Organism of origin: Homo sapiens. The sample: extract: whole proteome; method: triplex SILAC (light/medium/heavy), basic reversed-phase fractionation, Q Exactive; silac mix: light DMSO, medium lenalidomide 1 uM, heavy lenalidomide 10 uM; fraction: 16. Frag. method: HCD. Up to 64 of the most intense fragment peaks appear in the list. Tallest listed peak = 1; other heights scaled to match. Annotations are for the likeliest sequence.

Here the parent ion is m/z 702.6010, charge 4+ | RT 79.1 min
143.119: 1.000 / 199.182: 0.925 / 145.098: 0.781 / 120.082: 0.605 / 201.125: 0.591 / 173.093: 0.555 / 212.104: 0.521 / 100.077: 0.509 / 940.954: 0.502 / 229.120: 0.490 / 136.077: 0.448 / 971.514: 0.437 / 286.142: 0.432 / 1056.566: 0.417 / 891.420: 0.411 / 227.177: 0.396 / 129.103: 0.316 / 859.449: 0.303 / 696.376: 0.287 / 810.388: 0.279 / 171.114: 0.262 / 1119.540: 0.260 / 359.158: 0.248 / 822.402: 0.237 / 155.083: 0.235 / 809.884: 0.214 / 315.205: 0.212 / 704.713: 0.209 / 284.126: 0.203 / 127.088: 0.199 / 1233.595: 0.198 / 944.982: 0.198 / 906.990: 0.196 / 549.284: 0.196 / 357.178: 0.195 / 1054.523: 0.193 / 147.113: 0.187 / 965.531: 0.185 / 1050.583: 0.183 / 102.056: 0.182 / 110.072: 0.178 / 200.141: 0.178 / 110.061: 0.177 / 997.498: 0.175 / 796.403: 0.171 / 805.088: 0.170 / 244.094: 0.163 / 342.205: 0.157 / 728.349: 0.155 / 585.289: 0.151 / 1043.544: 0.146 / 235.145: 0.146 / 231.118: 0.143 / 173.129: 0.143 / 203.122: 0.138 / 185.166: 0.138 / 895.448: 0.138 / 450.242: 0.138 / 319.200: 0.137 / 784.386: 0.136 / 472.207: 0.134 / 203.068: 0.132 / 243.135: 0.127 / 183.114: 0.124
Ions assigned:
- 145.098: a2+
- 120.082: imm. F
- 201.125: y2-NH3+
- 173.093: b2+
- 212.104: b3-H2O+
- 940.954: y15++
- 136.077: imm. Y
- 286.142: int GID
- 891.420: y14++
- 129.103: y1-H2O+
- 859.449: y7+
- 696.376: y6+
- 810.388: y13++ isotope
- 359.158: int KDD
- 822.402: y20+++
- 155.083: b2-H2O+
- 809.884: y13++
- 549.284: y9++
- 357.178: int LEN
- 1054.523: y17++
- 147.113: y1+
- 102.056: imm. E
- 110.072: imm. H
- 200.141: y2-H2O+
- 997.498: y16++
- 342.205: int IDL
- 728.349: y12++
- 450.242: y4+
- 319.200: y3+
- 472.207: int DLEN
Hits:
1) ATGIDLENIVYYKDDTHYFVMTAK (0.99)
Chemical formula: C128H191N29O40S; Error: +8.0 ppm; Matched intensity: 51%; Backbone bonds with an ion: 14 of 23; Precursor neutral mass: 2806.375 Da